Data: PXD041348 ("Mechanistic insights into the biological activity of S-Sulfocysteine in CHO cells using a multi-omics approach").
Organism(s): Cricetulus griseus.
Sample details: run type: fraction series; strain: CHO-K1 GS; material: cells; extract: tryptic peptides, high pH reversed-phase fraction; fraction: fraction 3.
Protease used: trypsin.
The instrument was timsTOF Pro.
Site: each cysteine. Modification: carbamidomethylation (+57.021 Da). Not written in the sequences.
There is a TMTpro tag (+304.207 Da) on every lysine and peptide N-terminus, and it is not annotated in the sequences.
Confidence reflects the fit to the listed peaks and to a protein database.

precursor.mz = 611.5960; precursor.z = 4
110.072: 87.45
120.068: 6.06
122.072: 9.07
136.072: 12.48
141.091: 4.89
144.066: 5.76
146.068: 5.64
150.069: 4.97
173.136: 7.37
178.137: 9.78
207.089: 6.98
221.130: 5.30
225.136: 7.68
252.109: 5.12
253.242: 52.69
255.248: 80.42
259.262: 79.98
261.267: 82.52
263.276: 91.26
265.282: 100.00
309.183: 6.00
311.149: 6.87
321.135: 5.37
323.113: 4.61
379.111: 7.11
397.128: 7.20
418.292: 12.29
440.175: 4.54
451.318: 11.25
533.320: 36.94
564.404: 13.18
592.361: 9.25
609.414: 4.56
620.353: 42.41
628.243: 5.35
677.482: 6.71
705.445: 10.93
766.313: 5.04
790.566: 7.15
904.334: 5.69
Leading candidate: LDSLQDTGMNHHLLLK
Match probability: 90%
Other candidates: none found
Modifications: only the fixed ones
Calculated mass: 2442.3550 Da
Bond coverage: 7 of 15
Assignments: y_1+ = 451.318, y_2+ = 564.404, y_3+ = 677.482, y_4+ = 790.566, b_1+ = 418.292, b_2+ = 533.320, b_3+ = 620.353, a_3+ = 592.361, Imm-H = 110.072